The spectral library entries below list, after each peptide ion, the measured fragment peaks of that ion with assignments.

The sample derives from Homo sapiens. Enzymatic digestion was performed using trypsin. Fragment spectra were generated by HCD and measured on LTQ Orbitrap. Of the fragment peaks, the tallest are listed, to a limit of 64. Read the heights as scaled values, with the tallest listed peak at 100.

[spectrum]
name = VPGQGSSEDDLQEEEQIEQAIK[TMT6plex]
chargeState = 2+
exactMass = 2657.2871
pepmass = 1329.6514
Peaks
138.055|4
142.472|2
142.478|2
142.522|2
157.265|2
168.065|3
169.133|8 (a2)
172.107|3
173.503|12
173.512|9
186.075|4
187.911|2
204.086|3
224.537|2
226.887|2
230.076|2
230.170|9 (whole tag)
239.063|2
240.016|2
256.759|2
258.108|3 (int(QE))
274.092|3
283.139|10 (int(PGQ))
323.137|2
376.275|45 (y1)
382.206|4 (b4)
396.692|2
407.175|3
425.187|4
426.953|3
426.989|4
457.150|17
459.146|3
487.141|12
489.359|26 (y2)
505.152|100
507.150|29
508.243|3
532.878|2
560.396|22 (y3)
621.194|2
671.429|3 (y4-NH3)
688.452|17 (y4)
758.294|8
817.496|28 (y5)
819.692|2
855.302|4
857.361|3 (b9)
873.319|11
930.579|12 (y6)
972.383|4 (b10)
1004.434|2
1040.623|3 (y7-H2O)
1058.641|8 (y7)
1097.474|2
1187.676|7 (y8)
1243.534|2
1271.608|3 (y21-NH3++)
1280.613|8
1316.720|10 (y9)
1427.746|3 (y10-H2O)
1445.764|3 (y10)
1537.542|2
1573.826|4 (y11)
Chance of being right: 99%

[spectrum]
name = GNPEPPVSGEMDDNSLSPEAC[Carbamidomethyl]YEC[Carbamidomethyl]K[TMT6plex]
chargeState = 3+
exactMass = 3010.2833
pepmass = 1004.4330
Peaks
102.055|5 (imm E)
115.086|7
116.071|11
136.075|4 (imm Y)
138.054|9
158.092|4
172.071|7 (b2)
173.505|16
175.118|4
185.091|8 (int(SP))
186.075|7
186.087|6
199.107|35 (int(PE-CO))
204.086|9
212.102|4 (int(NP))
227.102|100 (int(PE))
230.170|27 (whole tag)
245.077|7
269.124|11 (b3)
284.123|15
294.181|19 (int(PPV))
298.139|21 (int(PEA))
314.135|10 (int(SPE))
324.155|11 (int(PEP))
341.145|23 (int(NPE))
342.166|9
367.161|7
376.275|37 (y1)
381.140|22 (b4-NH3)
398.166|9 (b4)
458.171|4 (int(PEAC[Carbamidomethyl]))
523.215|4
536.305|55 (y2)
539.245|8
549.229|4
567.236|31
567.286|11
588.319|7
643.288|27 (y8++)
647.340|7 (y3-H2O)
664.295|6
665.347|51 (y3)
682.302|42
686.807|7 (y9++)
698.320|6
758.858|6
778.375|7 (b8)
813.343|17
815.884|7
828.410|47 (y4)
928.371|16
945.329|8
949.458|5
988.439|36 (y5)
1059.475|39 (y6)
1111.428|15
1129.449|10
1188.523|8 (y7)
1194.472|4
1212.490|9
1225.526|4
1285.571|51 (y8)
1307.556|5 (y21++)
1372.603|15 (y9)
Chance of being right: 99%